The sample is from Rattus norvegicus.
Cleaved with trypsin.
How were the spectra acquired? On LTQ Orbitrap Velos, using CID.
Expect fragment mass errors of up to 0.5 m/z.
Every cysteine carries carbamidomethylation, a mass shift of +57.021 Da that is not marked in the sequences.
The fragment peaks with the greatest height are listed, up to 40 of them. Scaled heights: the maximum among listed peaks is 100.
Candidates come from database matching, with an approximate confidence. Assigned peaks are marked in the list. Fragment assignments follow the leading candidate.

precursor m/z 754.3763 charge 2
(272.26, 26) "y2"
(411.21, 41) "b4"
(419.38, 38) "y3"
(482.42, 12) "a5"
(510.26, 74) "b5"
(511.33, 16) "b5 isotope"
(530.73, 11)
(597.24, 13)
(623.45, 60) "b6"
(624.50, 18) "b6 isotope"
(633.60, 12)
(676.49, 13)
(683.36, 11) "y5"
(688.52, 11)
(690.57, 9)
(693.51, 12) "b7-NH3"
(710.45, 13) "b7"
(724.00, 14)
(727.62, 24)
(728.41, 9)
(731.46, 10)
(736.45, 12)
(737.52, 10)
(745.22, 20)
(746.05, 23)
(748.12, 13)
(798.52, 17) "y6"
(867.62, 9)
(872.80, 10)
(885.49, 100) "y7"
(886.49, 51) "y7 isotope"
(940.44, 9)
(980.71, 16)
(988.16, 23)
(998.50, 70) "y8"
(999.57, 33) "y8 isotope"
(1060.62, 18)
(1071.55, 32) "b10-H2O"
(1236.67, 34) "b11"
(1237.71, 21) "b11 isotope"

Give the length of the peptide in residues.
Peptide length = 13 residues.

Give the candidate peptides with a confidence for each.
[Gln->pyro-Glu]-QDIAVISDTYFPR
Est. probability: 0.99